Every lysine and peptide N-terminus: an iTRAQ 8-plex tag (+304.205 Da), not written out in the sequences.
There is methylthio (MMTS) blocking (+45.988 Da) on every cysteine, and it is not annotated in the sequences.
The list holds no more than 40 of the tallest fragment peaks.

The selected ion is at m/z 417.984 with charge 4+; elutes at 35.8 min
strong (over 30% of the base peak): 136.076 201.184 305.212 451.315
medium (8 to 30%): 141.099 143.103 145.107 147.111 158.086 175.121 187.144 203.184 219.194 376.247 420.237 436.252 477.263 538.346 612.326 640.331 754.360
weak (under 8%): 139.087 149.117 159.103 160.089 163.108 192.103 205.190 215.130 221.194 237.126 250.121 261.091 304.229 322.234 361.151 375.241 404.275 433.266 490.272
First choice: DGYNYTLSK [secure]
Intensity explained: 50% | Bond coverage: 5 of 8 | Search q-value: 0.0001 | Source protein: Protein S100-A11 (S100A11, P31949)
Assignments: {"y1": 451.315, "y2": 538.346, "b1": 420.237, "b2": 477.263, "b4": 754.360, "a3": 612.326, "imm. Y": 136.076, "intact tag": 305.212}

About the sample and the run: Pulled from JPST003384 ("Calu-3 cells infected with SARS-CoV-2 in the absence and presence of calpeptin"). Sample source (organism): Homo sapiens. The sample was digested using trypsin. Tandem mass spectra were obtained on TripleTOF 5600.